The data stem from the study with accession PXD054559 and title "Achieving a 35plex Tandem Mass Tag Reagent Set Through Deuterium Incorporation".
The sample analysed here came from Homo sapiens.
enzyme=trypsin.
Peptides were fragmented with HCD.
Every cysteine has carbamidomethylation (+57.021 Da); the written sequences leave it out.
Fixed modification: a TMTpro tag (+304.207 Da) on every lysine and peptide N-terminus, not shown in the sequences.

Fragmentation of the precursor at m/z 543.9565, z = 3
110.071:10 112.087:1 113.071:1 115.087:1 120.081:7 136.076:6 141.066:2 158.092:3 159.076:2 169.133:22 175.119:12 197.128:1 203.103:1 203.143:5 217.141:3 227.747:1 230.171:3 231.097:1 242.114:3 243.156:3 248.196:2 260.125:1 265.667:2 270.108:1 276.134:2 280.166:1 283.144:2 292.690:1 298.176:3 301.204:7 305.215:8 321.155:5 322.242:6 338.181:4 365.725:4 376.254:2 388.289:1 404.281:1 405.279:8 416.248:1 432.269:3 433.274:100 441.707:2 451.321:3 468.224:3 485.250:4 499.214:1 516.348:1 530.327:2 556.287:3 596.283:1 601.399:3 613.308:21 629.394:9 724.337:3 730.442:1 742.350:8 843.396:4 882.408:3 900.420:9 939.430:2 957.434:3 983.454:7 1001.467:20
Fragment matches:
175.119  y1
338.181  y2
485.250  y3
556.287  y4
613.308  y5
742.350  y6
843.396  y7
900.420  y8
1001.467  y9
433.274  b1
530.327  b2
629.394  b3
730.442  b4
158.092  y1-NH3
321.155  y2-NH3
468.224  y3-NH3
596.283  y5-NH3
724.337  y6-H2O
882.408  y8-H2O
441.707  y8-H2O²⁺
983.454  y9-H2O
405.279  a1
601.399  a3
141.066  TG-H2O internal
159.076  TG internal
169.133  PV-CO internal
197.128  PV internal
203.103  TE-CO internal
231.097  TE internal
242.114  TGT-H2O internal
260.125  TGT internal
276.134  GAF internal
280.166  PVT-H2O internal
298.176  PVT internal
112.087  imm. R-NH3
120.081  imm. F
136.076  imm. Y
305.215  whole tag
First choice: QPVTGTEGAFYR
Estimated confidence: firm
Formula: C67[13C]7H113N17[15N]2O22
Bonds covered: 11 of 11
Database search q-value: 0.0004
Taxon: Homo sapiens